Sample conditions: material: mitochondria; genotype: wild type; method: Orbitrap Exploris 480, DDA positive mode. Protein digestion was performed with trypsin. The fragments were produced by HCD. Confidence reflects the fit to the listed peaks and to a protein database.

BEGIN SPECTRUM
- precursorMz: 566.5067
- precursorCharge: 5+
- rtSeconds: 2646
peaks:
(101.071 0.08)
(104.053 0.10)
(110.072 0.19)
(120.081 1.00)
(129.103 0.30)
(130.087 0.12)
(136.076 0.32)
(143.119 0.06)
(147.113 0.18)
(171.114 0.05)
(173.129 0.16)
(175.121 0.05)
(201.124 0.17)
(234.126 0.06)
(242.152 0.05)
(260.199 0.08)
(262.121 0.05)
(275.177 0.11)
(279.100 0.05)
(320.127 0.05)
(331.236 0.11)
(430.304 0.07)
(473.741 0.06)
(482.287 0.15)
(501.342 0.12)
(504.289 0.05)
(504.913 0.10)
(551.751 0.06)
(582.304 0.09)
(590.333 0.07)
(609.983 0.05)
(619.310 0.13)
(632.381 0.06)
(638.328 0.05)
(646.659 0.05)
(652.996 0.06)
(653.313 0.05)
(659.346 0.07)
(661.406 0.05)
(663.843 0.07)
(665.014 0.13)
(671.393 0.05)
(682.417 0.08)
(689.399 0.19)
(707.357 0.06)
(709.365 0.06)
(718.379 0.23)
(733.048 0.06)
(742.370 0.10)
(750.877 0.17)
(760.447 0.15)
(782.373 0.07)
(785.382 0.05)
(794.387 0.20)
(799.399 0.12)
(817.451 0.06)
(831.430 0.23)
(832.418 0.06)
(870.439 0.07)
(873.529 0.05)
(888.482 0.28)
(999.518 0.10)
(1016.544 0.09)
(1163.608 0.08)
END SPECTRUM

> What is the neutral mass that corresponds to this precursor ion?
2827.497 Da, i.e. (m/z − 1.00728) × 5.

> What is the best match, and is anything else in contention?
- KINFSVFPGHQGGPHNHTIGAMAVALK 0.99

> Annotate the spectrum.
y1: 147.113
y2: 260.199
y3: 331.236
y4: 430.304
y5: 501.342
y6: 632.381
y8: 760.447
y9: 873.529
y20+++: 665.014
y23++: 1163.608
b5: 590.333
b6: 689.399
b20+++: 709.365
b21+++: 733.048
y1-H2O: 129.103
y1-NH3: 130.087
b6-H2O: 671.393
a6: 661.406
internal IGA: 242.152
Q immonium: 101.071
M immonium: 104.053
H immonium: 110.072
F immonium: 120.081